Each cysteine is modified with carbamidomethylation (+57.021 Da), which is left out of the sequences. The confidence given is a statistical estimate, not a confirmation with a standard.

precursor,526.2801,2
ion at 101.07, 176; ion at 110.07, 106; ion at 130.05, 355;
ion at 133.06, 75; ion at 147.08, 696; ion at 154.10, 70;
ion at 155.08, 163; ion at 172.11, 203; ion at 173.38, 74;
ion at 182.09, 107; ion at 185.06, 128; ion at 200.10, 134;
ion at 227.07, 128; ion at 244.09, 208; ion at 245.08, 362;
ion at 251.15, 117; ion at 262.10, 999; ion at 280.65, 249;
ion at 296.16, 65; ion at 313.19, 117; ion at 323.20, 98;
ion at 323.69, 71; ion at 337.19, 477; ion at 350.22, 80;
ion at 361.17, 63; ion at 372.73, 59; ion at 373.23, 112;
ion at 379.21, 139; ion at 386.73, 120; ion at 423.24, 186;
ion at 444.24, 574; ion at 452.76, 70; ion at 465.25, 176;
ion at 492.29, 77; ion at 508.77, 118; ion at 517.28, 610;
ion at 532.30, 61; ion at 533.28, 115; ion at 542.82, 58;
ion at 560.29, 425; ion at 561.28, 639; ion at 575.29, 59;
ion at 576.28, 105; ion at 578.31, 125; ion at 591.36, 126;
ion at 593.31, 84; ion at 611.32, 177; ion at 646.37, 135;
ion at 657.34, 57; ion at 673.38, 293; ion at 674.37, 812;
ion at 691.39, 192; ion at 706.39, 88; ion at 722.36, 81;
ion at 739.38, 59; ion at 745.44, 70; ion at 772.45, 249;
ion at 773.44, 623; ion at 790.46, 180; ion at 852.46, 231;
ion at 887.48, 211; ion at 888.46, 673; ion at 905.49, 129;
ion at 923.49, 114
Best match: QALQHLVDQ
ID confidence: very strong, 99%
Mods: none | Molecular formula: C45H74N14O15 | Precursor mass error: -0.2 ppm | Intensity explained: 85% | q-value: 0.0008 | Precursor neutral mass: 1050.546 Da
Peak labels: 262.10 [y2], 674.37 [b6-NH3], 147.08 [y1], 888.46 [b8-NH3], 561.28 [b5-NH3], 773.44 [b7-NH3], 517.28 [precursor-H2O++], 444.24 [b8-H2O++], 337.19 [b6-H2O++], 560.29 [b5-H2O], 245.08 [y2-NH3], 130.05 [y1-NH3], 673.38 [b6-H2O], 772.45 [b7-H2O], 280.65 [b5-H2O++], 852.46 [y7], 887.48 [b8-H2O], 244.09 [y2-H2O], 172.11 [a2], 691.39 [b6], 423.24 [b4-H2O], 790.46 [b7], 611.32 [y5], 101.07 [a1], 465.25 [internal-HLVD], 379.21 [internal-LQH], 200.10 [b2], 905.49 [b8], 578.31 [b5], 386.73 [b7-H2O++], 251.15 [internal-HL], 313.19 [b3], 923.49 [y8], 182.09 [b2-H2O], 110.07 [imm(H)], 593.31 [y5-H2O], 722.36 [y6-NH3], 350.22 [internal-HLV], 492.29 [internal-LQHL], 296.16 [b3-NH3], 361.17 [y3], 739.38 [y6]

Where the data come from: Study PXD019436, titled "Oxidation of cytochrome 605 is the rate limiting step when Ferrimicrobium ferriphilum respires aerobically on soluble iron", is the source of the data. The specimen is from Ferrimicrobium acidiphilum DSM 19497. The sample: strain: DSM 19497; material: cells. Enzymatic digestion was performed using trypsin. These are HCD spectra acquired on Orbitrap Fusion.